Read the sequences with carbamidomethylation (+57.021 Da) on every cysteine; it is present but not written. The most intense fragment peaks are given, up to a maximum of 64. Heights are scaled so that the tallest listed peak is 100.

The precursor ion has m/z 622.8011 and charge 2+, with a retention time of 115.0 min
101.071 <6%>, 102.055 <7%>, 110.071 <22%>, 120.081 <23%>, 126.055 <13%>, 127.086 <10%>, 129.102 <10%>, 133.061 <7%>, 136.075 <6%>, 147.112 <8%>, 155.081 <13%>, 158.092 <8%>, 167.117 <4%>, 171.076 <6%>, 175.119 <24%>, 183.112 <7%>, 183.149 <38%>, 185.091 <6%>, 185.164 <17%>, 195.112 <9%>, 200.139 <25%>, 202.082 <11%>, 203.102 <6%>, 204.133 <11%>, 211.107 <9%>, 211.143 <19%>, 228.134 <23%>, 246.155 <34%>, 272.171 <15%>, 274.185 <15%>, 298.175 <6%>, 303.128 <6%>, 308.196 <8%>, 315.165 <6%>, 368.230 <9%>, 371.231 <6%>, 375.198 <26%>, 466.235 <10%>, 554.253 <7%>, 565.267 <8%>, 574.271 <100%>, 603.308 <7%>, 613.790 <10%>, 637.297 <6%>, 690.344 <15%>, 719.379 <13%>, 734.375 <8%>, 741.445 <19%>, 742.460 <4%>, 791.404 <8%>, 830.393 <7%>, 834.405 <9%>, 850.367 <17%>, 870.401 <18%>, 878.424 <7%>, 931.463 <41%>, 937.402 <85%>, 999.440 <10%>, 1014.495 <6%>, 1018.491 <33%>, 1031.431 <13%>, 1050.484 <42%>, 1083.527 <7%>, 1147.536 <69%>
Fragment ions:
- y1, 175.119
- y2, 246.155
- y3, 375.198
- y5, 603.308
- y6, 690.344
- y7, 850.367
- y8, 937.402
- y9, 1050.484
- y10, 1147.536
- y10++, 574.271
- b2, 195.112
- b3, 308.196
- b8, 870.401
- b9, 999.440
- y1-NH3, 158.092
- y10-H2O++, 565.267
- a2, 167.117
- parent-H2O++, 613.790
- internal PL-CO, 183.149
- internal PL, 211.143
- internal PLS, 298.175
- E immonium, 102.055
Call: PPLSCSLDEAR - 0.99
PTMs: only the fixed ones | Chemical formula: C51H85N15O19S | Precursor error: +0.8 ppm | Share of listed intensity explained: 53% | Bonds covered: 9 of 10 | Source protein: Mucin-5AC (MUC5AC, P98088) | Precursor neutral mass: 1243.588 Da

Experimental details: The sample derives from Homo sapiens. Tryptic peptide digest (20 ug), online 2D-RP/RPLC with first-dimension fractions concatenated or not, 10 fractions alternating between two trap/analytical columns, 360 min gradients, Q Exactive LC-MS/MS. Sample details: fraction: 09. The technique used to fragment the peptides was HCD.